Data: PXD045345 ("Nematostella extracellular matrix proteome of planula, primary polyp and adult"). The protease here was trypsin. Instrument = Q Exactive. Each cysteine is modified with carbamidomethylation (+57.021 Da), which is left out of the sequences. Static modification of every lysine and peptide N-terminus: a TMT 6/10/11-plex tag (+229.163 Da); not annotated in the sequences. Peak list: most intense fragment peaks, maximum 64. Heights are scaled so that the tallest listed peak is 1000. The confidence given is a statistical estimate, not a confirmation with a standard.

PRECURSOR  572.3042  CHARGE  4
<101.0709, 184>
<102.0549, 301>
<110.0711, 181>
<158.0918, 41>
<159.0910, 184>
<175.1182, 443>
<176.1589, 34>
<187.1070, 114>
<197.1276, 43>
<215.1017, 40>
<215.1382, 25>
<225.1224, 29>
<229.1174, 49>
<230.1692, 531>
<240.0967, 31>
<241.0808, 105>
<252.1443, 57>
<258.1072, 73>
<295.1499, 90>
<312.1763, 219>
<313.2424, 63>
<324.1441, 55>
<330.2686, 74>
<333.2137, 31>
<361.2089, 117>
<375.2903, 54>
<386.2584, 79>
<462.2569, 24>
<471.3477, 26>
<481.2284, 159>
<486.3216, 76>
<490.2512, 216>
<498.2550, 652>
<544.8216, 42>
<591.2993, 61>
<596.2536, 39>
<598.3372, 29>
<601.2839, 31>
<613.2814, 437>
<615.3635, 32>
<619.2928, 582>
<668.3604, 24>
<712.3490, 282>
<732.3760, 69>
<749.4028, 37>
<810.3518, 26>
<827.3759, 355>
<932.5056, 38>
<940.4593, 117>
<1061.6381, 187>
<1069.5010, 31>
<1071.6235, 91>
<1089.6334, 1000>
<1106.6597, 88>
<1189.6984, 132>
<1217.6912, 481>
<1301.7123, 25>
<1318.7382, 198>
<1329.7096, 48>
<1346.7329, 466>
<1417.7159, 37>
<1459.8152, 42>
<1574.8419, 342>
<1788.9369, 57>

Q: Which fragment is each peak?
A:
101.0709	Imm-Q
102.0549	Imm-E
110.0711	Imm-H
158.0918	y1-17
159.0910	Imm-W
175.1182	y1
187.1070	int DV-28
215.1017	int DV
229.1174	int LD
230.1692	whole tag
240.0967	int QE-18
258.1072	int QE
295.1499	y2-17
312.1763	y2
324.1441	int WH
333.2137	a1
361.2089	b1
462.2569	a2
471.3477	int LK
481.2284	y3-17
486.3216	int KQ
490.2512	b2
498.2550	y3
591.2993	a3
596.2536	y4-17
601.2839	b3-18
613.2814	y4
615.3635	int KQE
619.2928	b3
712.3490	y5
732.3760	b4
810.3518	y6-17
827.3759	y6
940.4593	y7
1061.6381	a5
1069.5010	y8
1071.6235	b5-18
1089.6334	b5
1189.6984	a6
1217.6912	b6
1318.7382	a7
1329.7096	b7-17
1346.7329	b7
1459.8152	b8
1574.8419	b9
1788.9369	b11

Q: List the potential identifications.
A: MEELKQELDVDWHR
Match probability: 99%